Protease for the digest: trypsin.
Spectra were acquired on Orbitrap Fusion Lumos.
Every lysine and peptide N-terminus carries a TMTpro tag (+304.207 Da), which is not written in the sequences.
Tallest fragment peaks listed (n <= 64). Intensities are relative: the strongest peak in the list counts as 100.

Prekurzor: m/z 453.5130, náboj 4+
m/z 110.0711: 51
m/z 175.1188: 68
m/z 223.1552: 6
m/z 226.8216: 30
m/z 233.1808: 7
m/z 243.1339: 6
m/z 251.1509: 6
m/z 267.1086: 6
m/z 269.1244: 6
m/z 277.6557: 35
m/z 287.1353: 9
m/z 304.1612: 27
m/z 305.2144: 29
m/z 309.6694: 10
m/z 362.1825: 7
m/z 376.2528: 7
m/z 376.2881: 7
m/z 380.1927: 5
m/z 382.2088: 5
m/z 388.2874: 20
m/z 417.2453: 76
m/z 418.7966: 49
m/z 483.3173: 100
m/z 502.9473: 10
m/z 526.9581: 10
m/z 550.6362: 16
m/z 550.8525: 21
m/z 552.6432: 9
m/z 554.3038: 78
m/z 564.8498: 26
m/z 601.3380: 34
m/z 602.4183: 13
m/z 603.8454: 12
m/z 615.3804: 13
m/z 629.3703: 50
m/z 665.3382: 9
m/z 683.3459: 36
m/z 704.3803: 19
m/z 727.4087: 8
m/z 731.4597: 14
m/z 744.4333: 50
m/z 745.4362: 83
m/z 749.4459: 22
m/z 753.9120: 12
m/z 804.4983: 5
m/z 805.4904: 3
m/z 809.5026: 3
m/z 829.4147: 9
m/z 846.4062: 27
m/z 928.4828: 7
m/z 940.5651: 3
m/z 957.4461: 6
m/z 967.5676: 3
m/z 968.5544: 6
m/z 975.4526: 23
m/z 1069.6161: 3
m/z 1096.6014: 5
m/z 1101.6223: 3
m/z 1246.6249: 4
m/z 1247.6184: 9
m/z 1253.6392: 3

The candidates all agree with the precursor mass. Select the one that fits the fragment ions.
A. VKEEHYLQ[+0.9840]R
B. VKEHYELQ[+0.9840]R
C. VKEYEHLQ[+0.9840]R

Candidate C, VKEYEHLQ[+0.9840]R. Compare the matched b and y ions: 8 for A, 8 for B and 13 for C.

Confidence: 0.99
Fragment ions:
  483.32 b_3++
  745.44 b_7-H2O++
  554.30 y_4
  417.25 y_3
  175.12 y_1
  110.07 imm(H)
  629.37 b_5++
  418.80 b_2++
  683.35 y_5
  277.66 y_4++
  305.21 whole tag
  846.41 y_6
  304.16 y_2
  564.85 b_4++
  975.45 y_7
  704.38 y_8++
  665.34 y_5-H2O
  287.14 y_2-NH3
  376.29 a_1
  362.18 internal EHL-H2O
  243.13 internal LQ[+0.9840]
  957.45 y_7-H2O
  267.11 internal EH
  251.15 internal HL
  223.16 internal HL-CO
  380.19 internal EHL